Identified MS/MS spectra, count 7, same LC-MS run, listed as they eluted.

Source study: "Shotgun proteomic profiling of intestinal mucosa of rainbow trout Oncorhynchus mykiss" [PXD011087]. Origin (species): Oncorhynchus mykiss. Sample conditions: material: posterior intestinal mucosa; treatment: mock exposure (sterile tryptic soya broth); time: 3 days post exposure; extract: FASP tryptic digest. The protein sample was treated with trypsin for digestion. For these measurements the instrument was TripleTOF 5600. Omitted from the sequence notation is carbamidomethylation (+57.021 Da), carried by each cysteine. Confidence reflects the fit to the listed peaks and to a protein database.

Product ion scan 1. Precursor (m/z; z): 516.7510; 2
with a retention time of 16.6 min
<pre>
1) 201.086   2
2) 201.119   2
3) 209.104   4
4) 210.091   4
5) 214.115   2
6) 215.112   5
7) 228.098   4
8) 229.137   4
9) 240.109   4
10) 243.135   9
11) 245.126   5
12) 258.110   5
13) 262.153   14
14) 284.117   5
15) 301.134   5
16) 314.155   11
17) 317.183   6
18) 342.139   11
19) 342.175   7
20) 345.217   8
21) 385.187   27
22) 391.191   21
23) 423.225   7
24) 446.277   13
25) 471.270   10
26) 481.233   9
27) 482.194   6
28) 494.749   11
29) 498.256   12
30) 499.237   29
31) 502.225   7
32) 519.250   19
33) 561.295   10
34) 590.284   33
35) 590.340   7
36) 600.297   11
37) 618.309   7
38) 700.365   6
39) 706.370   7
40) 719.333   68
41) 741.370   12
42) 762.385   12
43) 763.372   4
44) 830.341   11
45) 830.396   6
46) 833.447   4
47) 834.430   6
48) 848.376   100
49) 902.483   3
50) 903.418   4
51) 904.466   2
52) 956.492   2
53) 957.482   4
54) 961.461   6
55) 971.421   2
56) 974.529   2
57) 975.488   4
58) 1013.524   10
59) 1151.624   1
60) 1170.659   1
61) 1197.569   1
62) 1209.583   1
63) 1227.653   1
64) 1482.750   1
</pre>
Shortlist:
* ALEEAQESR (prob. 99%)
Explained intensity: 46% | Cleavages seen: 7 of 8 | Precursor neutral mass: 1031.487 Da
Ion assignments: 201.086 is int EA; 243.135 is int LE; 245.126 is y2-NH3; 258.110 is int QE; 262.153 is y2; 391.191 is y3; 481.233 is y8++; 502.225 is y4-NH3; 519.250 is y4; 590.284 is y5; 719.333 is y6; 848.376 is y7; 961.461 is y8

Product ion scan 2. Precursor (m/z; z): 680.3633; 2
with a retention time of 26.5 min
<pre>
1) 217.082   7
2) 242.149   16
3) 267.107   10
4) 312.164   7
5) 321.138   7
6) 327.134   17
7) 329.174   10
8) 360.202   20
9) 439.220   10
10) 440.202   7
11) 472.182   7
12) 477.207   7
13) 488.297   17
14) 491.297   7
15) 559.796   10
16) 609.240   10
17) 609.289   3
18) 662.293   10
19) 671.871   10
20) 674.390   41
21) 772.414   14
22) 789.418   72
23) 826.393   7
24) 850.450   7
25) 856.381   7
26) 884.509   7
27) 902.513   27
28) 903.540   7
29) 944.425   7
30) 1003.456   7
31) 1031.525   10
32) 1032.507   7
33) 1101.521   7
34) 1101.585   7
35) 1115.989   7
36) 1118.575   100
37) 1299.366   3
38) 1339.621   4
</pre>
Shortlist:
* LQSEIDSVKGQR (prob. 99%)
Explained intensity: 59% | Cleavages seen: 6 of 11 | Precursor neutral mass: 1358.712 Da
Ion assignments: 217.082 is int SE; 242.149 is b2; 360.202 is y3; 488.297 is y4; 559.796 is y10++; 674.390 is y6; 789.418 is y7; 884.509 is y8-H2O; 902.513 is y8; 1118.575 is y10

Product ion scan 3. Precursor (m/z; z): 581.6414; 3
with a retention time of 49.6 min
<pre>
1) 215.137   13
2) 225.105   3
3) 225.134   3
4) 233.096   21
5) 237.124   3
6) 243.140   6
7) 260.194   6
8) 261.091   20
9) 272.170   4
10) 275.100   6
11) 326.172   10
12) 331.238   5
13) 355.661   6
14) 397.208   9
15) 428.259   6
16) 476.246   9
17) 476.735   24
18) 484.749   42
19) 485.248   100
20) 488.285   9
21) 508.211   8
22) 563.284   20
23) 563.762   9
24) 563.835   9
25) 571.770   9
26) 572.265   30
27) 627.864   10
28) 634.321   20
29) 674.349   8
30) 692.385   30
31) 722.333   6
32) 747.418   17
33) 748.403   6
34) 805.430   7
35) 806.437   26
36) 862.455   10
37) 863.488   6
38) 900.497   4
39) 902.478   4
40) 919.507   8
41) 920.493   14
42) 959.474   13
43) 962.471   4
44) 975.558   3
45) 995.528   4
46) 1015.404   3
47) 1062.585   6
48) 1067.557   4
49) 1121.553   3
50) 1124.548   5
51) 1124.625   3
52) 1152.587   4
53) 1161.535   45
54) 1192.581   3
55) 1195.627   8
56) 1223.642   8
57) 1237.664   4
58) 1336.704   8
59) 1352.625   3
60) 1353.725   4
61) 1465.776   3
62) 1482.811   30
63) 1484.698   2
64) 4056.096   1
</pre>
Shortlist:
* MEVEQTARPDLAAALK (prob. 90%)
Explained intensity: 24% | Cleavages seen: 7 of 15 | Precursor neutral mass: 1741.902 Da
Ion assignments: 233.096 is a2; 260.194 is y2; 261.091 is b2; 326.172 is int PDL; 331.238 is y3; 397.208 is int PDLA; 563.835 is y11++; 627.864 is y12++; 692.385 is y13++; 806.437 is y15++; 1482.811 is y14

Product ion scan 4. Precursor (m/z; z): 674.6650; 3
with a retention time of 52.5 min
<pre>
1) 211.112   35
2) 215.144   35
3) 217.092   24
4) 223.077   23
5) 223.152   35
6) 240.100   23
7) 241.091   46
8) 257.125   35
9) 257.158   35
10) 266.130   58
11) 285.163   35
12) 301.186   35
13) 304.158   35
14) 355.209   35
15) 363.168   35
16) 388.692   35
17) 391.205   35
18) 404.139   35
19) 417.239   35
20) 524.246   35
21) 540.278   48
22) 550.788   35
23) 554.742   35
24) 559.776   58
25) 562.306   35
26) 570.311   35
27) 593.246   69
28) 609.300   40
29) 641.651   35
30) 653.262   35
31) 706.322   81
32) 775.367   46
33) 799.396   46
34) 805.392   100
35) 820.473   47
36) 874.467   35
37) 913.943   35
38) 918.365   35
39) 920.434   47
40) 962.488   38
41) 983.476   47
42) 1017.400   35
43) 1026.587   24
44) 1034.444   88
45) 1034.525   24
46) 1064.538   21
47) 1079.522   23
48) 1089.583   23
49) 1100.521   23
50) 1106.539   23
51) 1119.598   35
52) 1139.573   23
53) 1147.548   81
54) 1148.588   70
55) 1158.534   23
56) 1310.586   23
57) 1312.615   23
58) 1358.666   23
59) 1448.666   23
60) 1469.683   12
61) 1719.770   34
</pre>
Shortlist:
* VPGHALHYINDVICEER (prob. 99%)
Explained intensity: 24% | Cleavages seen: 8 of 16 | Precursor neutral mass: 2020.973 Da
Ion assignments: 304.158 is y2; 391.205 is b4; 593.246 is y4; 609.300 is b11++; 706.322 is y5; 805.392 is y6; 1034.444 is y8; 1147.548 is y9; 1310.586 is y10

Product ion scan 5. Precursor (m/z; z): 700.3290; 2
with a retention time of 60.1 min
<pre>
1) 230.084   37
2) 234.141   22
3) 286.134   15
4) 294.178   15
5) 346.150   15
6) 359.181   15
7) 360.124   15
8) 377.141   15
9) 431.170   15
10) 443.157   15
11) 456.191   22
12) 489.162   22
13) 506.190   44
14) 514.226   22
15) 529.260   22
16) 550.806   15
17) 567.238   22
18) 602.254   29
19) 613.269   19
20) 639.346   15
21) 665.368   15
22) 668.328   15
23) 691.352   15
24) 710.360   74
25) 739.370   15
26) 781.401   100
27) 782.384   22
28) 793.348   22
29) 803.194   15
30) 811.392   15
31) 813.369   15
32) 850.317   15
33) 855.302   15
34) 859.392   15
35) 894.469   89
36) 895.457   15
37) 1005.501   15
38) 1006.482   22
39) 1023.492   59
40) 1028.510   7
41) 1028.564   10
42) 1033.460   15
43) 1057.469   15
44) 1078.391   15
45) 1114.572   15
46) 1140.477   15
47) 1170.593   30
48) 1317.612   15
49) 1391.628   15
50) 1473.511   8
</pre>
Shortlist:
* DNFELAFSTAER (prob. 90%)
Explained intensity: 37% | Cleavages seen: 4 of 11 | Precursor neutral mass: 1398.643 Da
Ion assignments: 360.124 is b3-NH3; 377.141 is b3; 489.162 is b4-NH3; 506.190 is b4; 602.254 is b5-NH3; 710.360 is y6; 894.469 is y8; 1005.501 is y9-H2O; 1006.482 is y9-NH3; 1023.492 is y9; 1170.593 is y10

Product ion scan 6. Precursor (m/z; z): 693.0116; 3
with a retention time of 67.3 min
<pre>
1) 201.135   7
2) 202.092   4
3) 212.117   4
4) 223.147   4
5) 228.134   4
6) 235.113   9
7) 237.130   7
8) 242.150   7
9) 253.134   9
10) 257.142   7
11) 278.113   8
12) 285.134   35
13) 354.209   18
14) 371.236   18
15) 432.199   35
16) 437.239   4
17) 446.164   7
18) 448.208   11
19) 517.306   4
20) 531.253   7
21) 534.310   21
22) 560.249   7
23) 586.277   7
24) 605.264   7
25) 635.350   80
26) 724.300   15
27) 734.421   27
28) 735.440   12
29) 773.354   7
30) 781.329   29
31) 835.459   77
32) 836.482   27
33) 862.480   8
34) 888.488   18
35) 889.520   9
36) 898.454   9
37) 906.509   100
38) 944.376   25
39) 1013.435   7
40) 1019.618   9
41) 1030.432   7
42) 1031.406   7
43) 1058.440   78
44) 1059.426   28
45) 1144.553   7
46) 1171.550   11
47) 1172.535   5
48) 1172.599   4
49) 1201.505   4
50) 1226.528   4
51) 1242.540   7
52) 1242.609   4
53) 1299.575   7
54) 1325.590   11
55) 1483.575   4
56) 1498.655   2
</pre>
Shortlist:
* FHFYEGYNIATVTYPVR (prob. 99%)
Explained intensity: 68% | Cleavages seen: 12 of 16 | Precursor neutral mass: 2076.013 Da
Ion assignments: 228.134 is int NI; 257.142 is a2; 278.113 is int YN; 285.134 is b2; 354.209 is y3-NH3; 371.236 is y3; 432.199 is b3; 534.310 is y4; 635.350 is y5; 724.300 is b5; 734.421 is y6; 781.329 is b6; 835.459 is y7; 888.488 is y8-H2O; 906.509 is y8; 944.376 is b7; 1058.440 is b8; 1242.540 is b10; 1325.590 is b11-H2O

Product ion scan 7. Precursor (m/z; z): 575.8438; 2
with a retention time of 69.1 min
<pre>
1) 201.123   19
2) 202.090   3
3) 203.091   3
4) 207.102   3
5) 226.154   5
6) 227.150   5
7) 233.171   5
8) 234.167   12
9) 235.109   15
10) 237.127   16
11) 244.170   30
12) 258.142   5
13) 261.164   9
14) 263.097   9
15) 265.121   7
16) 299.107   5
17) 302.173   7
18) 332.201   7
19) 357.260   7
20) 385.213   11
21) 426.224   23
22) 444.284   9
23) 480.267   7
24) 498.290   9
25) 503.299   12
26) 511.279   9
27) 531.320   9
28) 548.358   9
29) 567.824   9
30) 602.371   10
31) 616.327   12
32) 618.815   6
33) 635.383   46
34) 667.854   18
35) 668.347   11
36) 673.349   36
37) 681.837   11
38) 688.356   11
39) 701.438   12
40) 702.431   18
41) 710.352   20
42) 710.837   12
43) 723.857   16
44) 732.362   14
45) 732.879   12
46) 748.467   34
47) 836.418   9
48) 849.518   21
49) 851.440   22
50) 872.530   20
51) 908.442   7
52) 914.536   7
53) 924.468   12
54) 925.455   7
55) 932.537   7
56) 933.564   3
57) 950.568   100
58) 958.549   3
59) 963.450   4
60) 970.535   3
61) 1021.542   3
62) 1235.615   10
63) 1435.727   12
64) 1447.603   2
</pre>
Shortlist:
* TVTTISLFIR (prob. 99%)
Explained intensity: 32% | Cleavages seen: 5 of 9 | Precursor neutral mass: 1149.673 Da
Ion assignments: 201.123 is b2; 302.173 is b3; 385.213 is b4-H2O; 498.290 is b5-H2O; 531.320 is y4-NH3; 548.358 is y4; 635.383 is y5; 748.467 is y6; 849.518 is y7; 950.568 is y8; 958.549 is b9-H2O